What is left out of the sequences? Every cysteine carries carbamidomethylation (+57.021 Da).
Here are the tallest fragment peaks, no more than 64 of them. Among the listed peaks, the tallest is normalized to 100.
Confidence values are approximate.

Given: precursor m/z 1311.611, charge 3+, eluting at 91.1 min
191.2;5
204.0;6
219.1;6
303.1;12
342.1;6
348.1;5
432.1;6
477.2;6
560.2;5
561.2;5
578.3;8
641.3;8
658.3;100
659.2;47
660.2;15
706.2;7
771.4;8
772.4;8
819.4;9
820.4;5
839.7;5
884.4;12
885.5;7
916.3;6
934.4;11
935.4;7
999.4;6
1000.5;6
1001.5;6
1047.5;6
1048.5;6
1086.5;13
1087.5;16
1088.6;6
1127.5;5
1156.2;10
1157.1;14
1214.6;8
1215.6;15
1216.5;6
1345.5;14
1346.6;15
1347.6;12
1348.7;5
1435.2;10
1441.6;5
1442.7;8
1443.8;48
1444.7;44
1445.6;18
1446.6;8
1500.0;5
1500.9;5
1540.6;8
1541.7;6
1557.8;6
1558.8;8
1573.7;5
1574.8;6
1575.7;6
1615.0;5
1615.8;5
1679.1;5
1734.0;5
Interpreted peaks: 658.3 is y5, 1443.8 is y27^2, 659.2 is y5 M+1, 1346.6 is y11, 1215.6 is y10, 1086.5 is y9, 303.1 is y2, 884.4 is y7, 1347.6 is y11 M+1, 934.4 is b8, 819.4 is b7, 641.3 is y5-NH3, 578.3 is b5, 771.4 is y6, 935.4 is b8 M+1, 706.2 is b6, 885.5 is y7 M+1, 477.2 is b4, 1047.5 is b9, 1574.8 is y13, 999.4 is y8, 1575.7 is y13 M+1, 432.1 is y3, 219.1 is b2, 916.3 is b8-H2O, 1216.5 is y10 M+1, 561.2 is y4, 560.2 is b5-H2O, 1500.0 is y28^2, 348.1 is b3, 820.4 is b7 M+1, 191.2 is a2, 1127.5 is b10-NH3
Top candidate: AFEETQIDIPGGGSHGGSTMSLWEVMQ(deam)SDLIPEEQR 60%; or AFEETQIDIPGGGSHGGSTMSLWEVMQSDLIPEEQR picked at isotope +1 15%; or anything else 25%
The 1 Da shift has two readings: isotope or deamidation.
Precursor neutral mass: 3931.811 Da

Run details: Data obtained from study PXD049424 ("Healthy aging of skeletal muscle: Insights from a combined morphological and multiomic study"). Sample origin: Homo sapiens. Sample details: material: skeletal muscle biopsy; clinical group: healthy (no neuromuscular disorder); extract: whole tissue protein lysate, tryptic digest. Proteolysis was carried out with trypsin. Data were collected with HCD fragmentation on Orbitrap Fusion Lumos. Fragment m/z values are accurate only to about 0.5.